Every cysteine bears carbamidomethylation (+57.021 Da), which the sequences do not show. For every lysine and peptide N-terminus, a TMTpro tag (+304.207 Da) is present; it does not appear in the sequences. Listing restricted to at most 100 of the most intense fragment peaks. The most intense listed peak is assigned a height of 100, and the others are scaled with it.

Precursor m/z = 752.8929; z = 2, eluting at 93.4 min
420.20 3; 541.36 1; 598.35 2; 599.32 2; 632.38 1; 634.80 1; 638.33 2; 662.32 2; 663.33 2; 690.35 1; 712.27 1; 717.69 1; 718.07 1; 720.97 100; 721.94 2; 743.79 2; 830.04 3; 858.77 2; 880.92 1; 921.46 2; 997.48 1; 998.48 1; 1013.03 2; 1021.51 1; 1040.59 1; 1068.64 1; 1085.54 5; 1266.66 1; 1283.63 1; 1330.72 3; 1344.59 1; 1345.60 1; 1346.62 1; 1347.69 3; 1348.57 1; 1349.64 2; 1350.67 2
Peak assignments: {"420.20": "b1", "743.79": "parent-18^2", "1085.54": "y9", "1330.72": "b9"}
ID: DAFLGLFM[Oxidation]DR
Probability: 0.90
Lower-ranked matches: none close
Bonds covered: 2 of 9 | Protein match: 5-carboxymethyl-2-hydroxymuconate semialdehyde dehydrogenase (KY5_2590c, A0A291Q7U1) | Location: 316-325 | Organism: Streptomyces formicae | Measured neutral mass: 1503.771 Da

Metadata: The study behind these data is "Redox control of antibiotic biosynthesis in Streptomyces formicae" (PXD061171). Organism of origin: Streptomyces formicae. Sample details: material: whole-cell biomass; medium: SFM agar; time: 5 days growth. Digest: trypsin. The measurements used Orbitrap Eclipse as the mass spectrometer and CID for fragmentation. Fragment tolerance: 0.5 m/z.